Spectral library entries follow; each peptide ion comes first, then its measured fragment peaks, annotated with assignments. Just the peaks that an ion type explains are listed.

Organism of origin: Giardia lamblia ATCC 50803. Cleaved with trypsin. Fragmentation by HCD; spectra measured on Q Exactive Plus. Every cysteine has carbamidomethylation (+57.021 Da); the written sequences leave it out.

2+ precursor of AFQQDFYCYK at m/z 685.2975
- [101.0714, 5347] Q immonium
- [120.0810, 10000] F immonium
- [129.1024, 2617] y1-18
- [130.0863, 1042] y1-17
- [133.0431, 729] C(cam) immonium
- [136.0757, 6509] Y immonium
- [147.1128, 2131] y1
- [191.1178, 7227] a2
- [219.1130, 2524] b2
- [310.1759, 1821] y2
- [347.1703, 1001] b3
- [470.2067, 3147] y3
- [475.2260, 774] b4
- [567.2397, 2771] y8-18^2
- [633.2679, 2886] y4
- [780.3350, 1831] y5
- [895.3660, 2483] y6
- [1006.3953, 1412] y7-17
- [1023.4240, 2208] y7
- [1134.4568, 1552] y8-17
- [1151.4836, 844] y8
Estimated confidence: 0.99

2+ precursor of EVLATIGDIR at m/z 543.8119
- [84.0449, 1102] E-18 immonium
- [86.0970, 10000] L/I immonium
- [102.0553, 698] a1
- [175.1189, 828] y1
- [201.1233, 2258] a2
- [211.1084, 341] b2-18
- [229.1180, 1142] b2
- [288.2026, 2035] y2
- [324.1906, 575] b3-18
- [460.2528, 671] y4
- [573.3358, 400] y5
- [674.3843, 1070] y6
- [745.4211, 991] y7
- [858.5034, 635] y8
Estimated confidence: 0.99

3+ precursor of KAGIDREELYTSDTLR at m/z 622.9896
- [136.0758, 4036] Y immonium
- [175.1191, 3879] y1
- [183.1130, 933] b2-17
- [389.2518, 2255] y3
- [591.3130, 1414] y5
- [617.3112, 3711] precursor-17^3
- [692.3582, 2463] y6
- [749.3613, 2004] y12^2
- [834.4154, 6875] y14^2
- [855.4222, 1451] y7
- [869.9350, 10000] y15^2
Estimated confidence: 0.99

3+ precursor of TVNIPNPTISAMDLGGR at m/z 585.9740
- [171.1130, 1511] int(LG)
- [173.1285, 10000] a2
- [175.1195, 1469] y1
- [181.0968, 693] int(PT-18)
- [183.1133, 881] b2-18
- [187.1441, 1522] int(TI-28)
- [197.1283, 766] int(TI-18)
- [199.1075, 811] int(PT)
- [200.1394, 2808] int(NI-28)
- [201.1234, 5234] b2
- [212.1030, 4033] int(PN)
- [215.1389, 1609] int(TI)
- [228.1337, 1158] int(NI)
- [289.1613, 1378] y3
- [315.1662, 3994] b3
- [400.2586, 772] a4
- [402.2466, 3779] y4
- [428.2494, 2041] b4
- [517.2726, 2532] y5
- [559.2910, 1085] y11^2
- [639.3491, 972] b6
- [648.3138, 3186] y6
- [719.3495, 2211] y7
- [806.3820, 7437] y8
- [919.4667, 3076] y9
- [1020.5186, 701] y10
- [1117.5680, 1561] y11
Estimated confidence: 0.99